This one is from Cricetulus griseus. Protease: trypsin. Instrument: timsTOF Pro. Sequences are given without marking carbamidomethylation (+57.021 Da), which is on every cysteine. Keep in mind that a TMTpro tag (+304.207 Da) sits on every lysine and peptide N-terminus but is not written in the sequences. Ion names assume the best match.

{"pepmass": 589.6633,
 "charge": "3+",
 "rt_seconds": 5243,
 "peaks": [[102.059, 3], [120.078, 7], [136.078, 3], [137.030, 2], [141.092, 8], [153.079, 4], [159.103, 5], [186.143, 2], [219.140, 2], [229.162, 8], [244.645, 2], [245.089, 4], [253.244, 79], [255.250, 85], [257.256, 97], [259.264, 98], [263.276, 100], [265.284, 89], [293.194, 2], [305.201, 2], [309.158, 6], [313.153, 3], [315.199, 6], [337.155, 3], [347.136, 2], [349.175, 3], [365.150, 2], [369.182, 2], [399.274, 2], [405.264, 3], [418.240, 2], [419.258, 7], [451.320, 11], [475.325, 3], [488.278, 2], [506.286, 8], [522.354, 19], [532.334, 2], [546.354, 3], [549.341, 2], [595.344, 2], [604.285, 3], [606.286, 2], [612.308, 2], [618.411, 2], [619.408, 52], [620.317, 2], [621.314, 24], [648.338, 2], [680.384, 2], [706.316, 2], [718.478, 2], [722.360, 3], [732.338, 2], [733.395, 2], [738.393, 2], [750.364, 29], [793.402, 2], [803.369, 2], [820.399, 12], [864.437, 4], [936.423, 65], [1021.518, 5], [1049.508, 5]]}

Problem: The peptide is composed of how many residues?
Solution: 11 amino acid residues.

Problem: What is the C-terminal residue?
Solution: K (lysine).

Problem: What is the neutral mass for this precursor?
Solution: Mass (neutral) 1765.968 Da, computed as (m/z − 1.00728) × 3.

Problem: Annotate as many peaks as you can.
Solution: [(936.423, "b6"), (619.408, "y3"), (750.364, "b4"), (621.314, "b3"), (522.354, "y2"), (451.320, "y1"), (506.286, "b2"), (419.258, "b1"), (1021.518, "a7"), (1049.508, "b7"), (722.360, "a4"), (604.285, "b3-NH3"), (732.338, "b4-H2O"), (488.278, "b2-H2O"), (718.478, "y4")]

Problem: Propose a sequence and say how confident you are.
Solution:
1. NSDEADLVPAK - 99%